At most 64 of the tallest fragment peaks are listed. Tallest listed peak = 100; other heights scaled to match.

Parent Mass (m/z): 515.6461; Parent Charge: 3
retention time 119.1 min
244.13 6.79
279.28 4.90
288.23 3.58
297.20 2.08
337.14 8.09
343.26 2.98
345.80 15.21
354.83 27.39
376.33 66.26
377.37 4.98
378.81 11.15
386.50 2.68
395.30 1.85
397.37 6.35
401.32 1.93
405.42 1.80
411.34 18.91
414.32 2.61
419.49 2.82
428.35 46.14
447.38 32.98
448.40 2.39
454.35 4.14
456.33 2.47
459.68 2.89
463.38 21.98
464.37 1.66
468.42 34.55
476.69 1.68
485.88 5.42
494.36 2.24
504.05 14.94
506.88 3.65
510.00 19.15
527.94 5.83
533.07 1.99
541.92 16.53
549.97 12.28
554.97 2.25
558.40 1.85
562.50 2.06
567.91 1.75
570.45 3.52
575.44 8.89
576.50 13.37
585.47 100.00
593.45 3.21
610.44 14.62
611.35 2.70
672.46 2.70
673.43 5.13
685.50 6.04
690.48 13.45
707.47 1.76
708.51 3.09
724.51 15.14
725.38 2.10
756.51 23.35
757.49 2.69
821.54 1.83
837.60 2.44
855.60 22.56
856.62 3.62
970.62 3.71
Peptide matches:
#1 (tmt)-LLHDLNFSK(tmt), probability 99%
Modifications: a TMT 6/10/11-plex tag on the N-terminus and a TMT 6/10/11-plex tag on K9
Chemical formula: C66[13C]8H119N15[15N]2O18
Mass error: +2.4 ppm
Backbone bonds with an ion: 7 of 8
Protein match: Cytochrome b5 reductase 4 (CYB5R4, Q7L1T6)
Residues: 505-513
Neutral mass: 1543.916 Da
Fragment assignments:
b1: 343.26
b4-H2O++: 345.80
b4++: 354.83
y1: 376.33
y1 isotope: 377.37
b5++: 411.34
y5++: 419.49
a2: 428.35
b2: 456.33
y2: 463.38
y2 isotope: 464.37
b6++: 468.42
precursor-H2O+++: 510.00
b7++: 541.92
b3-H2O: 575.44
b8++: 585.47
y3: 610.44
y3 isotope: 611.35
b4-H2O: 690.48
b4: 708.51
y4: 724.51
y4 isotope: 725.38
b5: 821.54
y5: 837.60

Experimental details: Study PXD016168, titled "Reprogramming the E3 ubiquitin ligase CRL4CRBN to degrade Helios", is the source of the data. The sample is from Homo sapiens. Sample details: run type: fraction series; strain: Jurkat; material: cells; health: T-cell acute lymphoblastic leukemia cell line; time: 4 hours; tmt channels: vehicle (DMSO) x3, ALV1 1 µM, ALV2 1 µM; fraction: 24. Digestion: trypsin. Fragmentation by CID; spectra measured on Orbitrap Fusion Lumos. Fragment masses are of low resolution, good to about 0.5 m/z.